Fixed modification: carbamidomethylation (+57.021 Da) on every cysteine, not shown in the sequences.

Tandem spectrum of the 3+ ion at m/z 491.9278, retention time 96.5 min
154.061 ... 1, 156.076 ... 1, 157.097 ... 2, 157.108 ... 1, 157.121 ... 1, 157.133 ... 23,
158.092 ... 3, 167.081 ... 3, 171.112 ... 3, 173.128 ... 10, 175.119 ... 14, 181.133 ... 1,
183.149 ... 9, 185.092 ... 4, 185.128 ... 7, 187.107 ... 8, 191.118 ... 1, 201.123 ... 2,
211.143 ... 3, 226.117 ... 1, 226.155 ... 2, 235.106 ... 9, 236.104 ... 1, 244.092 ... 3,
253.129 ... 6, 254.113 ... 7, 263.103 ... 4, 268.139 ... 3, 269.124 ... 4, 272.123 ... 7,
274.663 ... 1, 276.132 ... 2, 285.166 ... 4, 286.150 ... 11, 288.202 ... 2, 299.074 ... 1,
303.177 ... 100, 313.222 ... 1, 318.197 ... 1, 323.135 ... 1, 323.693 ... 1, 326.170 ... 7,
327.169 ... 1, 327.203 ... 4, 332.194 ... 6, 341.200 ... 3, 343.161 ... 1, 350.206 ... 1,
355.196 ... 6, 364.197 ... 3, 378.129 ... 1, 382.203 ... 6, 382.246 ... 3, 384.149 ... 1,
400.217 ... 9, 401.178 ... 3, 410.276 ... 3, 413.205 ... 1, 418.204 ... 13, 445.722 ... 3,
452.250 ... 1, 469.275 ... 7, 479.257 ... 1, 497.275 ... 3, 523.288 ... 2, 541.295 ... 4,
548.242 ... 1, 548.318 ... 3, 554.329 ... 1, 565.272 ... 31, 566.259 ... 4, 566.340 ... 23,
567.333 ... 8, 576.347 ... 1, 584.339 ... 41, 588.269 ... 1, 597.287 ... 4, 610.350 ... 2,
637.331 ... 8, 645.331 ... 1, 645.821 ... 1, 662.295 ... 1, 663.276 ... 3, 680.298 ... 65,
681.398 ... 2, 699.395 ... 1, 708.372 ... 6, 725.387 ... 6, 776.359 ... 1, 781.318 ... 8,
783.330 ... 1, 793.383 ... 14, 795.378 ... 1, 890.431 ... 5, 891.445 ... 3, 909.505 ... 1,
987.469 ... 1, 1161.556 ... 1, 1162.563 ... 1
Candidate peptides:
1. ALKPSSPLDFDQR: 0.99
Modifications: none
Theoretical neutral mass: 1472.7623 Da
Error: -0.5 ppm
Intensity explained: 71%
Bonds covered: 10 of 12
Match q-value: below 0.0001
Organism: Pseudomonas aeruginosa
Measured neutral mass: 1472.762 Da
Order not shown by the fragments: A1-L2
What each peak is: 157.097 int(PS-CO), 157.108 y1-H2O, 157.133 a2, 158.092 y1-NH3, 167.081 int(PS-H2O), 175.119 y1, 183.149 int(PL-CO), 185.092 int(PS), 185.128 b2, 211.143 int(PL), 226.155 int(KP), 235.106 int(DF-CO), 244.092 int(DQ), 254.113 int(PSS-H2O), 263.103 int(DF), 272.123 int(PSS), 285.166 y2-H2O, 286.150 y2-NH3, 303.177 y2, 313.222 b3, 326.170 int(PLD), 332.194 b7-H2O++, 341.200 b7++, 378.129 int(DFD), 400.217 int(KPSS), 401.178 y3-NH3, 410.276 b4, 413.205 int(SPLD), 418.204 y3, 445.722 y7++, 548.242 y4-NH3, 565.272 y4, 584.339 b6, 588.269 int(PLDFD), 597.287 int(PSSPLD), 645.331 y11++, 663.276 y5-NH3, 680.298 y5, 681.398 b7, 776.359 y6-NH3, 793.383 y6, 890.431 y7, 909.505 b9, 1161.556 y10, 1162.563 y10 iso1

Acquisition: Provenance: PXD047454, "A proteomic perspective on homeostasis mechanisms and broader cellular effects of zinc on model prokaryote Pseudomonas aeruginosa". Source organism: Pseudomonas aeruginosa PAO1. Recorded for this sample: material: cells; medium: M9 minimal medium; time: 16 h (mid-log phase). Proteins were proteolysed with trypsin. Measurements were performed with Q Exactive as the instrument.